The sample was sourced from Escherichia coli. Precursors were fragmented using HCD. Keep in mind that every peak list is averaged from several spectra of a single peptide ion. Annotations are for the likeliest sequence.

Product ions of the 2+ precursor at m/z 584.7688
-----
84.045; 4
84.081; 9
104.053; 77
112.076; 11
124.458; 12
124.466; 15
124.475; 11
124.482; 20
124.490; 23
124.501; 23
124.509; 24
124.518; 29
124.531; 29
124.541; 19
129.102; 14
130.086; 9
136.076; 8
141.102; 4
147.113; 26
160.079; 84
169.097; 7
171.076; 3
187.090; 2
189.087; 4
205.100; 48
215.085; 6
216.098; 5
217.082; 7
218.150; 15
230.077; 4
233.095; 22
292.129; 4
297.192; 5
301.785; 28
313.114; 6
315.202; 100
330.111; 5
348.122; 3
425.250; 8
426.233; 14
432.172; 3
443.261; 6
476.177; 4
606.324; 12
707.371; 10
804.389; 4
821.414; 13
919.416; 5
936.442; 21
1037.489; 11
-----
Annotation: 147.11 [y1] | 218.15 [y2] | 315.20 [y3] | 443.26 [y4] | 606.32 [y5] | 707.37 [y6] | 821.41 [y7] | 936.44 [y8] | 1037.49 [y9] | 233.10 [b2] | 348.12 [b3] | 129.10 [y1-H2O] | 130.09 [y1-NH3] | 297.19 [y3-H2O] | 425.25 [y4-H2O] | 426.23 [y4-NH3] | 804.39 [y7-NH3] | 919.42 [y8-NH3] | 215.09 [b2-H2O] | 330.11 [b3-H2O] | 205.10 [a2] | 141.10 [internal-PA-CO] | 169.10 [internal-PA] | 189.09 [internal-TD-CO] | 216.10 [internal-NT] | 217.08 [internal-TD] | 230.08 [internal-DN] | 292.13 [internal-YQ] | 432.17 [internal-TDNT] | 84.05 [immonium Q-NH3] | 84.08 [immonium K-NH3] | 104.05 [immonium M] | 136.08 [immonium Y]
Peptide: MTDNTYQPAK, 99%
Modifications: none
Intensity explained: 59%
Bond coverage: 9 of 9
Protein match: Disulfide-bond oxidoreductase YghU (yghU, Q46845)
Position in protein: 1-10
Protein's organism: Escherichia coli